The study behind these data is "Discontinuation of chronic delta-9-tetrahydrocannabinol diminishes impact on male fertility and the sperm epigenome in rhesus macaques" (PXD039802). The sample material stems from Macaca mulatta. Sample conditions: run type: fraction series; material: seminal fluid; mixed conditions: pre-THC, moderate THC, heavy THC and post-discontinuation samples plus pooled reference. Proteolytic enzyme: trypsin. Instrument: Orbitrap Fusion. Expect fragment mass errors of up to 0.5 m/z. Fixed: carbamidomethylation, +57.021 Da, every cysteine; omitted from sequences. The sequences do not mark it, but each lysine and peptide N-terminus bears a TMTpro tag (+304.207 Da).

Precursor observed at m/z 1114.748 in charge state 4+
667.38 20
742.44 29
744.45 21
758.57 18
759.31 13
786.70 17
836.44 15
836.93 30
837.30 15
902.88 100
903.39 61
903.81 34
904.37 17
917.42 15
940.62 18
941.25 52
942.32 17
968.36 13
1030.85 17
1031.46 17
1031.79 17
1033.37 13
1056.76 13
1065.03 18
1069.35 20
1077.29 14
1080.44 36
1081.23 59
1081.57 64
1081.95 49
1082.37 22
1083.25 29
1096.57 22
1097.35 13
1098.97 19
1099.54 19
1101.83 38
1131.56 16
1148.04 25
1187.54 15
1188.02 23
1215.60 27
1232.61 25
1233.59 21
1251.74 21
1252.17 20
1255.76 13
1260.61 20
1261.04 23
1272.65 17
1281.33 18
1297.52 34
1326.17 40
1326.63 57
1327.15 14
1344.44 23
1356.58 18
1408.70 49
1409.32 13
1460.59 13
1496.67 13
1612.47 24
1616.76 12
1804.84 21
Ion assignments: b5 (758.57), y16^2+ (902.88), y17^2+ (968.36), y9 (1081.57), b8-H2O (1099.54), b20^2+ (1131.56), y20^2+ (1148.04), b9 (1232.61), b9 isotope (1233.59), b22-H2O^2+ (1251.74), b22^2+ (1261.04), b23^2+ (1326.17), y30^2+ (1612.47), b13 (1616.76), y16 (1804.84)
Proposed sequence: LGLGIDEDDPTADDTSAAVTEEMPPLEGDDDTSRMEEVD as its M+1 isotope (tentative)